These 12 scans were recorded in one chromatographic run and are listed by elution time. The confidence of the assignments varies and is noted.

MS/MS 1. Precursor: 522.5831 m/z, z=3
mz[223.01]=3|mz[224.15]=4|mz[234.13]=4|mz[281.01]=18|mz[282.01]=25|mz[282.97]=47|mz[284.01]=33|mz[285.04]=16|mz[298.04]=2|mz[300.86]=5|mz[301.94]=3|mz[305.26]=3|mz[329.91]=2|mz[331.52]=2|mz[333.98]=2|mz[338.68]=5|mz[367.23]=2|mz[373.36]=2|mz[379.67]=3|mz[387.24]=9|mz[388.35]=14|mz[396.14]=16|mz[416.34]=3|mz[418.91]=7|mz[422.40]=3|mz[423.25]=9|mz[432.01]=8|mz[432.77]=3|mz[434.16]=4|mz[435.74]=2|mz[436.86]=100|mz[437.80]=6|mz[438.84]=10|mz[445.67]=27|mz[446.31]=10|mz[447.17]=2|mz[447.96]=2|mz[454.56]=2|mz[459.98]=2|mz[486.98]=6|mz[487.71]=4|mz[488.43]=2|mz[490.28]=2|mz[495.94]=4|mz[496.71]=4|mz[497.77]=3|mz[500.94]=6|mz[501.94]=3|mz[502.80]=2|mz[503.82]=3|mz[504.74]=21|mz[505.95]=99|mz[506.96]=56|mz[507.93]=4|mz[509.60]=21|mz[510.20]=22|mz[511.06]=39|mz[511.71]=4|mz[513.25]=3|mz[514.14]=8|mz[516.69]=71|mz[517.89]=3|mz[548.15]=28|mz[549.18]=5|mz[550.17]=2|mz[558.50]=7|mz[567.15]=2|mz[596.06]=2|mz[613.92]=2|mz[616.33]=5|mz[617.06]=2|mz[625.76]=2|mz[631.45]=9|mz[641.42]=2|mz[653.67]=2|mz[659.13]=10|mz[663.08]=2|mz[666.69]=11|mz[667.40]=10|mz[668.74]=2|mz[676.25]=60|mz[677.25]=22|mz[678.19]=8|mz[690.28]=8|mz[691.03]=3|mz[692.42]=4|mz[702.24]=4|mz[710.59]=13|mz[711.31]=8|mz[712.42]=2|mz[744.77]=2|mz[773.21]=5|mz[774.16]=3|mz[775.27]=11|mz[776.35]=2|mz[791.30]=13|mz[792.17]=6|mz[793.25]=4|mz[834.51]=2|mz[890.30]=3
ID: (cam)-AHYGGFTVQNEASK (tentative, 45%); AH(cam)YGGFTVQNEASK (doubtful, 20%)
The doubt is over which residue is modified.
Matched peaks for the leading candidate: y2 234.13 | b7-H2O++ 387.24 | y7++ 388.35 | b7++ 396.14 | y4 434.16 | b8-H2O++ 436.86 | y8++ 438.84 | b8++ 445.67 | b9++ 510.20 | p-H2O+++ 516.69 | y5 548.15 | y5 isotope 549.18 | b11++ 631.45 | y6-NH3 659.13 | b12++ 666.69 | y6 676.25 | y6 isotope 677.25 | b6 690.28 | b13++ or y13-H2O++ 710.59 | y7 775.27 | y7 isotope 776.35 | b7 791.30 | b7 isotope 792.17 | b8 890.30

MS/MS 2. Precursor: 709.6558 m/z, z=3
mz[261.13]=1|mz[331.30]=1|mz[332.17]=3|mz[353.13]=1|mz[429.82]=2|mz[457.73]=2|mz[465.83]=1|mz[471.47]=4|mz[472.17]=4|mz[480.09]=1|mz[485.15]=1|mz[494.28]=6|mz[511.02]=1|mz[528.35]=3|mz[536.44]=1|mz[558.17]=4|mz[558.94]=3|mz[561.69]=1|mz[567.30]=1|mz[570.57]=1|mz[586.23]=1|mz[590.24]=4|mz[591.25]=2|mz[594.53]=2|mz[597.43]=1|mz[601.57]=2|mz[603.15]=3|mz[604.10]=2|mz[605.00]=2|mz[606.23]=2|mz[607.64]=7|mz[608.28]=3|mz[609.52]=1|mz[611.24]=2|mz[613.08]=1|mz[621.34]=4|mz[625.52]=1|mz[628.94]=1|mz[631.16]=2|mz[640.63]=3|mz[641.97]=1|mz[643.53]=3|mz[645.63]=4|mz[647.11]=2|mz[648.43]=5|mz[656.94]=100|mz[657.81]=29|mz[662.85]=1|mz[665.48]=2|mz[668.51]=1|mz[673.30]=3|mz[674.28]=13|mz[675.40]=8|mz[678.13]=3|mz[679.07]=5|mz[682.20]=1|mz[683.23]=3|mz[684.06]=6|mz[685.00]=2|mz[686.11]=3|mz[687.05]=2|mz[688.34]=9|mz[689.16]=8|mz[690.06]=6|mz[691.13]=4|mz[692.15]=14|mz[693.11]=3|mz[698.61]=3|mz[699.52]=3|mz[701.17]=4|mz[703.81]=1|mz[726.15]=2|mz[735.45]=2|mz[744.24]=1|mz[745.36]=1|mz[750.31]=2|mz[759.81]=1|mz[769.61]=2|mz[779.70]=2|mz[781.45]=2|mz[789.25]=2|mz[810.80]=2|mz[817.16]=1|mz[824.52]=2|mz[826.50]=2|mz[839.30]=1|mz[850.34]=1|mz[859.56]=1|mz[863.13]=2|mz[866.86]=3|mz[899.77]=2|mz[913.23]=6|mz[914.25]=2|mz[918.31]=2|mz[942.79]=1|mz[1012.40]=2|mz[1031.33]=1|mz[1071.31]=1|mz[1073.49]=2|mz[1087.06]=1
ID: RFVFH(cam)NEQVYC(cam)PDC(cam)AK (leaning, 75%); (cam)-RFVFHNEQVYC(cam)PDC(cam)AK (doubtful, 15%)
The doubt is over which residue is modified.
Matched peaks for the leading candidate: y5 590.24 | y11++ 692.15 | y7 913.23 | y7 isotope 914.25 | y8 1012.40

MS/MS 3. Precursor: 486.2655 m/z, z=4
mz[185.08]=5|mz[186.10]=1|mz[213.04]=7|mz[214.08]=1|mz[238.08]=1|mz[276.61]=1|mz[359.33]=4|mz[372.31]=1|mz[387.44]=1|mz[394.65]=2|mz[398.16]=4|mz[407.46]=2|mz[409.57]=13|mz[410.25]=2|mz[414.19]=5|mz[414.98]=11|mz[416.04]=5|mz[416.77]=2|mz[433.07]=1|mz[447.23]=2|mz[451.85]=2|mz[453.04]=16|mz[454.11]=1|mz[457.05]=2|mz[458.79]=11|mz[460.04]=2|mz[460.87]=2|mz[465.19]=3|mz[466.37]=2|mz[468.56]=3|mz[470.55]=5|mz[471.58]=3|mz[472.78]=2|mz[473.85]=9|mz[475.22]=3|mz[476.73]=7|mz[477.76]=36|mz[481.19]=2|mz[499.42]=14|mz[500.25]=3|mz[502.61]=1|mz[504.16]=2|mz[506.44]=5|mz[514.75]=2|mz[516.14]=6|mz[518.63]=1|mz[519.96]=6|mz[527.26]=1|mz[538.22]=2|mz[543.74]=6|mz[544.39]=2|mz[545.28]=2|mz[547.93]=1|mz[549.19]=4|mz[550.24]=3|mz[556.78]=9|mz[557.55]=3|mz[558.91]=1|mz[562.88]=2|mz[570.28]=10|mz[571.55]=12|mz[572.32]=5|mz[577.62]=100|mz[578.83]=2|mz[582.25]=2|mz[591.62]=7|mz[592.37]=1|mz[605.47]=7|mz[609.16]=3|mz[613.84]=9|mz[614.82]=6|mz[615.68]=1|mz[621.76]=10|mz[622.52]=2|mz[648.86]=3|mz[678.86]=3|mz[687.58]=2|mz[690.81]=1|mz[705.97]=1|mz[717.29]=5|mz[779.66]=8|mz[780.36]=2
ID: (cam)-KVITAFNDGLNHLDSLK (tentative, 50%); K(cam)VITAFNDGLNHLDSLK (doubtful, 5%)
The doubt is over which residue is modified.
Matched peaks for the leading candidate: b3 398.16 | y11+++ 409.57 | b8++ 473.85 | y10++ 556.78 | b5 570.28 | b6 717.29

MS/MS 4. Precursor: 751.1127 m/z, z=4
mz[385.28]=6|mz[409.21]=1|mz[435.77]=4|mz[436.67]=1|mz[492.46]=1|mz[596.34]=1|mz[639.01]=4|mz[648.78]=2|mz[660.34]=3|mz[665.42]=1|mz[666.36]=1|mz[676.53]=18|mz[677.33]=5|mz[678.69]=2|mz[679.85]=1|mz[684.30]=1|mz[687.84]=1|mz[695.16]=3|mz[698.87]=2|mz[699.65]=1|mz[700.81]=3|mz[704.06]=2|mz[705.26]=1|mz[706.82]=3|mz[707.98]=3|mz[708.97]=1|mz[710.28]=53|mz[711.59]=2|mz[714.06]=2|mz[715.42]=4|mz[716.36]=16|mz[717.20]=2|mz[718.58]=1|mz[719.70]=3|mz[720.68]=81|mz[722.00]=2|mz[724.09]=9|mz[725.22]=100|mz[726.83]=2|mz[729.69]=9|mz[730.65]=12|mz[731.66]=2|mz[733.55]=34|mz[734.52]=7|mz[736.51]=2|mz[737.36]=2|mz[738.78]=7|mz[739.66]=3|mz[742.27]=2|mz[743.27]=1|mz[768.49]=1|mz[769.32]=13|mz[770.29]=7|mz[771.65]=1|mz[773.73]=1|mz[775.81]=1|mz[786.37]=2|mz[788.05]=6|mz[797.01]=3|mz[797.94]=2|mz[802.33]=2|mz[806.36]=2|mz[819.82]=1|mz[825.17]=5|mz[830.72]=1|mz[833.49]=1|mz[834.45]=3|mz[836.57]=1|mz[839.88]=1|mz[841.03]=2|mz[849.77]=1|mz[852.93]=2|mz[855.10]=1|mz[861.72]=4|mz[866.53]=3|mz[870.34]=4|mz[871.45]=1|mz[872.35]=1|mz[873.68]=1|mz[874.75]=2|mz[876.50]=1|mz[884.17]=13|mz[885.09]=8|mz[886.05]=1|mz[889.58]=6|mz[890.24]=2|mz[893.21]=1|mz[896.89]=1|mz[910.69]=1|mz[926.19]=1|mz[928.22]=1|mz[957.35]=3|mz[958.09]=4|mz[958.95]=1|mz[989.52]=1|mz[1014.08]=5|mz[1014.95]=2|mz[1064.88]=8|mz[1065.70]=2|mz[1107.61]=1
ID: unidentified

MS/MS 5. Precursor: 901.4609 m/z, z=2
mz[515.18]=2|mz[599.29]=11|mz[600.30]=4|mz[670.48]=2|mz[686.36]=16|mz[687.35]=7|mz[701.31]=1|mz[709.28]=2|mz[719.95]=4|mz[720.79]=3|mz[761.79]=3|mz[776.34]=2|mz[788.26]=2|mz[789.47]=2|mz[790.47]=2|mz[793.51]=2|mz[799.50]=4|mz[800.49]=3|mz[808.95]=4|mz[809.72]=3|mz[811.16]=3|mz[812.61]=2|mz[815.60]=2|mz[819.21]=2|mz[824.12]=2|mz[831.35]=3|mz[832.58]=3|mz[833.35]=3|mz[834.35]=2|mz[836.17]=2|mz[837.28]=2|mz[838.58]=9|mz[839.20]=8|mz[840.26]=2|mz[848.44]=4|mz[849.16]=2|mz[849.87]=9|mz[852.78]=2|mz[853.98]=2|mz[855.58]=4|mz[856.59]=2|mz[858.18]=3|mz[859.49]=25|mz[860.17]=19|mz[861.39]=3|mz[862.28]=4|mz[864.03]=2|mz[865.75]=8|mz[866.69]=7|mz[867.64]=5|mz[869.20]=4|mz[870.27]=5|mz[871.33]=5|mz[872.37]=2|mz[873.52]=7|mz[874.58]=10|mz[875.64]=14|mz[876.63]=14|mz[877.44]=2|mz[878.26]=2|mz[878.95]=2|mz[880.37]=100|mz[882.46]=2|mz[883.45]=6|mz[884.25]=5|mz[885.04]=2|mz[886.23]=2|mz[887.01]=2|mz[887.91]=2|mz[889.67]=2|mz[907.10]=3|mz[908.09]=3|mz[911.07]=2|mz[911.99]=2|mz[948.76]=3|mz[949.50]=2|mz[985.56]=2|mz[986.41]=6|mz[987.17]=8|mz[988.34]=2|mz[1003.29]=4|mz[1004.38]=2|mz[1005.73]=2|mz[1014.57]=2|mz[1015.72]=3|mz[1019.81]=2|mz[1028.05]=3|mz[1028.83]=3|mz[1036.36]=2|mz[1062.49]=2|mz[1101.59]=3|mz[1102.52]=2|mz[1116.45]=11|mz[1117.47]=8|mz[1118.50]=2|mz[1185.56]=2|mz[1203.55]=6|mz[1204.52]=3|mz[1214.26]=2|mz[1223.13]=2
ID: (cam)-TLNEWSSQISPDLVR (tentative, 40%)
Matched peaks: y5 599.29 | y5 isotope 600.30 | y6 686.36 | y6 isotope 687.35 | y7 799.50 | b8-NH3 986.41 | y10 1101.59 | y10 isotope 1102.52 | b9 1116.45 | b9 isotope 1117.47 | b10-H2O 1185.56 | b10 1203.55 | b10 isotope 1204.52

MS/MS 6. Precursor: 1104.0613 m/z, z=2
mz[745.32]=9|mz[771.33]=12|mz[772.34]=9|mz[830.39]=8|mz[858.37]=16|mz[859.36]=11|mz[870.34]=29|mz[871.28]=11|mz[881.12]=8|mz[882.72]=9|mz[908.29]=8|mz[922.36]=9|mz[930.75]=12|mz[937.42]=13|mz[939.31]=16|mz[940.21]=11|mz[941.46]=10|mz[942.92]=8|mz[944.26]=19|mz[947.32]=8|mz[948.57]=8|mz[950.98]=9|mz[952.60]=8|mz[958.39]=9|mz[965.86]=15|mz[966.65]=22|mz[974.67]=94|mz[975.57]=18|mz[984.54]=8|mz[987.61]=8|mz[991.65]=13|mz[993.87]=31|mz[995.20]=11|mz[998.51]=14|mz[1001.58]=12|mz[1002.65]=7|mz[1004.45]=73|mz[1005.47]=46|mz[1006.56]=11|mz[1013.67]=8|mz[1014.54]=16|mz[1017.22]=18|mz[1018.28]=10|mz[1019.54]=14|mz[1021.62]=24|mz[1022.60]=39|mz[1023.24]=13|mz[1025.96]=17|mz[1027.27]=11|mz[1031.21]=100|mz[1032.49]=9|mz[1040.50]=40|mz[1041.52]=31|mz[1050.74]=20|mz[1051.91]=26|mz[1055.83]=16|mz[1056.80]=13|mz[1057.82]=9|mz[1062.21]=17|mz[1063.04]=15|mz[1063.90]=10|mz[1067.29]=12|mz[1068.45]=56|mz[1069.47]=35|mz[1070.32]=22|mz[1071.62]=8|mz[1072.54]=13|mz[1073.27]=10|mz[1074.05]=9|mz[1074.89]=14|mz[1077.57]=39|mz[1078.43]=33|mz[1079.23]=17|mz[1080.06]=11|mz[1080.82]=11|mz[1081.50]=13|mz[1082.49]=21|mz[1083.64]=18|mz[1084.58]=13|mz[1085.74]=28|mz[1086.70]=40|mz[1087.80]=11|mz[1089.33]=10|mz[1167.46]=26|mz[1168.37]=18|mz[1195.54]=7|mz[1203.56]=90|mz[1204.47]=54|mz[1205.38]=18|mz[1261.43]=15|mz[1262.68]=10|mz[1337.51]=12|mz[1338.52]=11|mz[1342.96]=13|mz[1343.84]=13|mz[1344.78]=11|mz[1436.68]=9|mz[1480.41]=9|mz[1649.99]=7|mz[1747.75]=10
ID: (cam)-GRLDSGQVGLYPANYVEAIQ (doubtful, 35%)
Matched peaks: b7 771.33 | b8 870.34 | b8 isotope 871.28 | b18++ 974.67 | y9-NH3 987.61 | y9 1004.45 | y9 isotope 1005.47 | b19++ 1031.21 | b10 1040.50 | b10 isotope 1041.52 | y10 1167.46 | y10 isotope 1168.37 | b11 1203.56 | b11 isotope 1204.47 | y12 1337.51 | y12 isotope 1338.52 | y13 1436.68 | b16 1747.75

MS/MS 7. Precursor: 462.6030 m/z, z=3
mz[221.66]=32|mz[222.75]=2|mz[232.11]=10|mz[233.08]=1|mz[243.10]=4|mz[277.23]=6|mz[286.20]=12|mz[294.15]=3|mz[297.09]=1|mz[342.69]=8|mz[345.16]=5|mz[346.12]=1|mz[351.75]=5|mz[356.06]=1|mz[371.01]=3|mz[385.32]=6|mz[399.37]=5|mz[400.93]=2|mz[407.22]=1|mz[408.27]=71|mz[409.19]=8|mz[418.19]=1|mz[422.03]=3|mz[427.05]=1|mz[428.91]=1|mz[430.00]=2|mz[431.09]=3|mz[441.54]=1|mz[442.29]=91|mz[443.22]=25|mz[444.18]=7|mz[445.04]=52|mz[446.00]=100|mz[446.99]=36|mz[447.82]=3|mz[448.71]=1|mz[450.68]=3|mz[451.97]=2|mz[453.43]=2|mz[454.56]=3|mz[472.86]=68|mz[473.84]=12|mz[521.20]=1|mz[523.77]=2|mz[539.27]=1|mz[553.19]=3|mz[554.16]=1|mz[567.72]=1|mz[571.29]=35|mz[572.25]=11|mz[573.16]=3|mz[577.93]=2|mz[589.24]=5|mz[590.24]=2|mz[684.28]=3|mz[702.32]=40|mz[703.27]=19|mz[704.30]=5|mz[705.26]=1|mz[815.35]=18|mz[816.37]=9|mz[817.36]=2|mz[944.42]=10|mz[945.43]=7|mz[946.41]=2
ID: (cam)-RFLDLLEPLGR (tentative, 55%); RFLD(cam)LLEPLGR (doubtful, 5%)
The doubt is over which residue is modified.
Matched peaks for the leading candidate: y4++ 221.66 | y2 232.11 | y5-H2O++ 277.23 | y5++ 286.20 | y6++ or b5-H2O++ 342.69 | y3 345.16 | b5++ 351.75 | b6++ 408.27 | y4 442.29 | y4 isotope 443.22 | b7++ 472.86 | y5 571.29 | b4 589.24 | b4 isotope 590.24 | b5 702.32 | b5 isotope 703.27 | b6 815.35 | b6 isotope 816.37 | b7 944.42 | b7 isotope 945.43

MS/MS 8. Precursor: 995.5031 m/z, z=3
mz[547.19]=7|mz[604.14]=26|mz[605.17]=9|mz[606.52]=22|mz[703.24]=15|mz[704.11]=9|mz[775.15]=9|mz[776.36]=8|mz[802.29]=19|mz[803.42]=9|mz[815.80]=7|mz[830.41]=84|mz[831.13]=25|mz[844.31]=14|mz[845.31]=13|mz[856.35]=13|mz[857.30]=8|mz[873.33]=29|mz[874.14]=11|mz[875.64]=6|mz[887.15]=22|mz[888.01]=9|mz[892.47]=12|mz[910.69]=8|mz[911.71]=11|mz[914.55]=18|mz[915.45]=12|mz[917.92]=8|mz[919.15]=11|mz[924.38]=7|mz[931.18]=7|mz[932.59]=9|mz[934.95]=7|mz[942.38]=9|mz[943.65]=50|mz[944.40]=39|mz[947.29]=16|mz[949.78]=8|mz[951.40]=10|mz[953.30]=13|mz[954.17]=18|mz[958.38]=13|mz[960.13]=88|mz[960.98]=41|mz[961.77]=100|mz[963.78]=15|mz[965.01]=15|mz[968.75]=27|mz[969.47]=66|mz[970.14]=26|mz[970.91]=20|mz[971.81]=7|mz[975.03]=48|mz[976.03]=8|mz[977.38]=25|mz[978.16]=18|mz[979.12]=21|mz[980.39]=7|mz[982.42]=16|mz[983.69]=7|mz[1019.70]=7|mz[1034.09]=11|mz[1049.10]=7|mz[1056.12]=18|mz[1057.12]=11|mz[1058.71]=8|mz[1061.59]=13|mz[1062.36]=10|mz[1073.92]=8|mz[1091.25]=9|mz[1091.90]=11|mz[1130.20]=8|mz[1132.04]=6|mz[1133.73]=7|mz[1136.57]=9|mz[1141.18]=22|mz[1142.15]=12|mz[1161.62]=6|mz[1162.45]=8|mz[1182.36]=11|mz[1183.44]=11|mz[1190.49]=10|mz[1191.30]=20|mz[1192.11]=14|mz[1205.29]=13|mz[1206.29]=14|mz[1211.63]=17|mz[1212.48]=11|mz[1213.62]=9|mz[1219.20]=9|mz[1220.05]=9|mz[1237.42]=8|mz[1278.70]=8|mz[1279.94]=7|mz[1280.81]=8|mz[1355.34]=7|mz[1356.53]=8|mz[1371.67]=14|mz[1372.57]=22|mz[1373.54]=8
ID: LQDAFSSIGQSC(cam)HLDLPQIAVVGGQSAGK picked at isotope +1 (fairly confident, 90%)
Matched peaks: y6 547.19 | y7 604.14 | y7 isotope 605.17 | y8 703.24 | y8 isotope 704.11 | y9 802.29 | y9 isotope 803.42 | b15++ 830.41 | b8-H2O 844.31 | y10 873.33 | y10 isotope 874.14 | b16++ 887.15 | y19++ or y11-NH3 969.47 | b19++ 1056.12 | y21++ 1061.59 | b21-H2O++ 1132.04 | b21++ 1141.18 | y23++ 1161.62 | b22++ 1190.49 | y24++ 1205.29 | y13 1211.63 | y13 isotope 1212.48 | b23++ 1219.20 | y25++ 1278.70 | b26++ 1355.34 | y27++ 1371.67

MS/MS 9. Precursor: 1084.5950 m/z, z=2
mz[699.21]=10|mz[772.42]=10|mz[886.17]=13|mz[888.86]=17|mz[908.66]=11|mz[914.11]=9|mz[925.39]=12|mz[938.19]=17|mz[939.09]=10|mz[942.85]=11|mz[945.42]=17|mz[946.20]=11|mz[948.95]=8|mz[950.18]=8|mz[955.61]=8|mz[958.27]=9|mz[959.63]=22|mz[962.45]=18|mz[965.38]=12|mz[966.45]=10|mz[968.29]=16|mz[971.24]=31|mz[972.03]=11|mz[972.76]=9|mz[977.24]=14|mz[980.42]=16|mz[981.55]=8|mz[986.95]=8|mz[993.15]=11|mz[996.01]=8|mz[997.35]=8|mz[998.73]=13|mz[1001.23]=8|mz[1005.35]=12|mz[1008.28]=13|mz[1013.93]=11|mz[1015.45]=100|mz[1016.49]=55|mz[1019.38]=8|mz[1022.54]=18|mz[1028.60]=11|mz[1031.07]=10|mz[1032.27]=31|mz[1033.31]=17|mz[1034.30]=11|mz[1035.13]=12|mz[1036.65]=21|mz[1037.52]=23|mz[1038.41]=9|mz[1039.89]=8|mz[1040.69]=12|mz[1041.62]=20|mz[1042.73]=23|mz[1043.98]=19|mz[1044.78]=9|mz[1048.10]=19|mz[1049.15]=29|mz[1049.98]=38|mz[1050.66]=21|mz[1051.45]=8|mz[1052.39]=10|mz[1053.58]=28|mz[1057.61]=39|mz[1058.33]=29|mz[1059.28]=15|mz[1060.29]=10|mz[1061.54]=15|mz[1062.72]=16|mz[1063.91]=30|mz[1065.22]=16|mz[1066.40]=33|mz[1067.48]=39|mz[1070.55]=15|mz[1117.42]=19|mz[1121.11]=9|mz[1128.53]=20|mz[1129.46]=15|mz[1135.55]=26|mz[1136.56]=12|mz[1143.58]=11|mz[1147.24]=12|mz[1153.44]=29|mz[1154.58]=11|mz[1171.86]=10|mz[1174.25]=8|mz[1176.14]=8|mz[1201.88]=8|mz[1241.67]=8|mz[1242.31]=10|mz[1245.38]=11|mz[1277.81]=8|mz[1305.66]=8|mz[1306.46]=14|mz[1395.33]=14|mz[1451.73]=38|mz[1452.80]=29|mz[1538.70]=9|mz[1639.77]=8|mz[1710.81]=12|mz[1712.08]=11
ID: LTATAGDSPLLIGADNVLE(cam)LK (doubtful, 20%); LTATAGDSPLLIGAD(cam)NVLELK (doubtful, 15%)
The doubt is over which residue is modified.
Matched peaks for the leading candidate: b8-H2O 699.21 | y6 772.42 | y8 958.27 | y9 1015.45 | y9 isotope 1016.49 | b11-H2O 1022.54 | y10 1128.53 | y10 isotope 1129.46 | b12-H2O 1135.55 | b12-H2O isotope 1136.56 | b12 1153.44 | b12 isotope 1154.58 | y11 1241.67 | y13 1451.73 | y13 isotope 1452.80 | y14 1538.70 | y16 1710.81

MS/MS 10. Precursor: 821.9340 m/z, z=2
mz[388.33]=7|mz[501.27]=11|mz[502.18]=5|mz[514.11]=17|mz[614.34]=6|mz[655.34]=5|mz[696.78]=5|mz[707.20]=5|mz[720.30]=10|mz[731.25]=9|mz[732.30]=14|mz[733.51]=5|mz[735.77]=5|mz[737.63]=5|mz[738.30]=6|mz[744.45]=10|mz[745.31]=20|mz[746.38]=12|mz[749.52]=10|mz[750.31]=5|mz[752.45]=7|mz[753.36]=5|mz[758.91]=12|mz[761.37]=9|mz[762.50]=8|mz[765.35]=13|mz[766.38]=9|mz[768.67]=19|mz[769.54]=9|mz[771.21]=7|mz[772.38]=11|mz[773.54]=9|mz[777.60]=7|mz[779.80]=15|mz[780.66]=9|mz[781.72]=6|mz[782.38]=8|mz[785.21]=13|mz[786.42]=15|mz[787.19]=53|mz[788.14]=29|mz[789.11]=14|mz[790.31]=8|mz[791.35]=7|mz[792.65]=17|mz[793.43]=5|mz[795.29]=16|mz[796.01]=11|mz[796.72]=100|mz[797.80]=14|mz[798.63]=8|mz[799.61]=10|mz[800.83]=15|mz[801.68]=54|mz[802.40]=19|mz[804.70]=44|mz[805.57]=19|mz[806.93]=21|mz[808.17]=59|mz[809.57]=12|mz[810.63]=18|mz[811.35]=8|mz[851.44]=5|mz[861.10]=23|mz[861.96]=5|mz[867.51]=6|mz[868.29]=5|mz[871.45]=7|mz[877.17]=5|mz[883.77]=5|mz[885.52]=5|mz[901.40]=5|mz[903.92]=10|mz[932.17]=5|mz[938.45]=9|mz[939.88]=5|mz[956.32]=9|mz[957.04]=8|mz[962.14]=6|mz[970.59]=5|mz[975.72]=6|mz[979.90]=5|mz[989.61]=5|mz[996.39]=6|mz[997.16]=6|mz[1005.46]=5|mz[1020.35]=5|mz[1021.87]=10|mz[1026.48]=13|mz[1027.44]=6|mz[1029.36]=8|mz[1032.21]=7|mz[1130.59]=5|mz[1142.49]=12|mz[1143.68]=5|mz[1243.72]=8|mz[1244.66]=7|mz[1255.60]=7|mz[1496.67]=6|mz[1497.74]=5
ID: (cam)-DQVDSAVQELLQLK (doubtful, 35%)
Matched peaks: y3 388.33 | y4 501.27 | y5 614.34 | b6-H2O 655.34 | b7 772.38 | y7 871.45 | y8 970.59 | b9 1029.36 | b10 1142.49 | b10 isotope 1143.68 | y11 1243.72 | y11 isotope 1244.66 | b11 1255.60 | b13 1496.67 | b13 isotope 1497.74

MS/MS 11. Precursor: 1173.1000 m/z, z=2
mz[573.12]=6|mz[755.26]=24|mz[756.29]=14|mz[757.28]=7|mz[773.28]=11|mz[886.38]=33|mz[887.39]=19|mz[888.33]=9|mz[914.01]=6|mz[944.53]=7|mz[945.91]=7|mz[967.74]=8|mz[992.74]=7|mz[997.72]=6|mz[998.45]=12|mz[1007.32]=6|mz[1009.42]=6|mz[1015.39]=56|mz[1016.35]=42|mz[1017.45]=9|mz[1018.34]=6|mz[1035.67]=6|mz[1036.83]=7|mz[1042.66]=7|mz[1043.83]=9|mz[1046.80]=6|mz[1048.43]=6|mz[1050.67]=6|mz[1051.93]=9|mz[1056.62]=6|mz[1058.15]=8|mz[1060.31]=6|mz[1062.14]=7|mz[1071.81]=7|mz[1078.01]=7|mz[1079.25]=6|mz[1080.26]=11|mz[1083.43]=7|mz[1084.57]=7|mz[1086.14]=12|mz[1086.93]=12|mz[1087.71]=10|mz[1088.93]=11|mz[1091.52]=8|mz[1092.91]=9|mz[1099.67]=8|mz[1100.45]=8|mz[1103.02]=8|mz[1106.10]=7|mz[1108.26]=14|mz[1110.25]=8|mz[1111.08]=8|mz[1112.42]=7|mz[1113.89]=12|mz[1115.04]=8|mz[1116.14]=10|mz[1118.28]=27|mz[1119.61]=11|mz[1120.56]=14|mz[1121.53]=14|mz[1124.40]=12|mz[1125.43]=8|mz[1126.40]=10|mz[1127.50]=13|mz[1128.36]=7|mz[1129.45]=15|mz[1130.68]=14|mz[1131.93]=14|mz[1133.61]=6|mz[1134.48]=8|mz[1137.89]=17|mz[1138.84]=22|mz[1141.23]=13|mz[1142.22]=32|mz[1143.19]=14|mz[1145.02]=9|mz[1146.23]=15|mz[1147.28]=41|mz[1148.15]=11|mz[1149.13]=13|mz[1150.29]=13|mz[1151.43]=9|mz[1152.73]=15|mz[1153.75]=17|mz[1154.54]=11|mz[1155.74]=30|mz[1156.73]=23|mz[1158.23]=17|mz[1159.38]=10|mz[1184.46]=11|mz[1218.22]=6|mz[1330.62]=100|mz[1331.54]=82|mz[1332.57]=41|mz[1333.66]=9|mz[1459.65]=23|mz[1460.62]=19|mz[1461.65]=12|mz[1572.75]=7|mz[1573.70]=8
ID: (cam)-LLC(cam)ESLLEPGC(cam)QLESLWIK (doubtful, 35%)
Matched peaks: b4 573.12 | b6-H2O 755.26 | b6-H2O isotope 756.29 | b6 773.28 | b7 886.38 | b7 isotope 887.39 | y8-H2O or b8-NH3 998.45 | b8 1015.39 | b8 isotope 1016.35 | a9 1084.57 | b9 1112.42 | y11 1330.62 | y11 isotope 1331.54 | y12 1459.65 | y12 isotope 1460.62 | y13 1572.75 | y13 isotope 1573.70

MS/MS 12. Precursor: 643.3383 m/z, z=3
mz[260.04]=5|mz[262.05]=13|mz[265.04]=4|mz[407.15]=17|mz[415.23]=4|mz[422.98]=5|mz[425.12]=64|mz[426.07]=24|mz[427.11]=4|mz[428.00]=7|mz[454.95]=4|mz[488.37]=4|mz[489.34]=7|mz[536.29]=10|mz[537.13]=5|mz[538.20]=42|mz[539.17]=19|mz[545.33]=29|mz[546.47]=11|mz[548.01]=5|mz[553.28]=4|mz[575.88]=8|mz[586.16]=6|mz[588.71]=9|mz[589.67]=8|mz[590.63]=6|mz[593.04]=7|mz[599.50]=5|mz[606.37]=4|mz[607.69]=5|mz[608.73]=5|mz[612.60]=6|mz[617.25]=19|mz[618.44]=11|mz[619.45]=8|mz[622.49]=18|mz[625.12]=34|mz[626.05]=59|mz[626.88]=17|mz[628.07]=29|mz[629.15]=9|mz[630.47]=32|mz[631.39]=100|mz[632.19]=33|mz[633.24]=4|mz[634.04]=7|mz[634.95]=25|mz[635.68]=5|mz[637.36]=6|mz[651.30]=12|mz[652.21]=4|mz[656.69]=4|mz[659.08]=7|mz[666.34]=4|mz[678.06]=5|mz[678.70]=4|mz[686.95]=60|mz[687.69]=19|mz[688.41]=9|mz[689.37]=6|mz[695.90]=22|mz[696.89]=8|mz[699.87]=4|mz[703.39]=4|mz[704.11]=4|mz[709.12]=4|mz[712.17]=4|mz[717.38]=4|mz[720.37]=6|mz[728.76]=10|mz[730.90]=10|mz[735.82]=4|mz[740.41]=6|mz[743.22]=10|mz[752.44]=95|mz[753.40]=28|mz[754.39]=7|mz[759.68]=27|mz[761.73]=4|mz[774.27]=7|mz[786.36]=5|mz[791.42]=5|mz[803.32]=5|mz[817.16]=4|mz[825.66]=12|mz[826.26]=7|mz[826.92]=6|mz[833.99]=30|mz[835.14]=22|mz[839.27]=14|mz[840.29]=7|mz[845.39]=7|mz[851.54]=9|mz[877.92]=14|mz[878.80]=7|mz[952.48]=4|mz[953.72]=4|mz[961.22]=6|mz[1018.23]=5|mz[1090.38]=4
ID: (cam)-AMTTGAIAAMLSTILYSR (tentative, 60%); AM(cam)TTGAIAAMLSTILYSR (doubtful, 10%)
The doubt is over which residue is modified.
Matched peaks for the leading candidate: b2 260.04 | y2 262.05 | y3-H2O 407.15 | y3 425.12 | y3 isotope 426.07 | b11-H2O++ 536.29 | y4 538.20 | y4 isotope 539.17 | b11++ 545.33 | b12++ 588.71 | b13-H2O++ 630.47 | y5 651.30 | y5 isotope 652.21 | b14-H2O++ 686.95 | b14++ 695.90 | b7 703.39 | y6 or b15++ 752.44 | b8 774.27 | b16++ 833.99 | y7 839.27 | y7 isotope 840.29 | b9 845.39 | b17++ 877.92 | y8 952.48

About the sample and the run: Digested with trypsin. Fragmented by CID. Expect fragment mass errors of up to 0.5 m/z.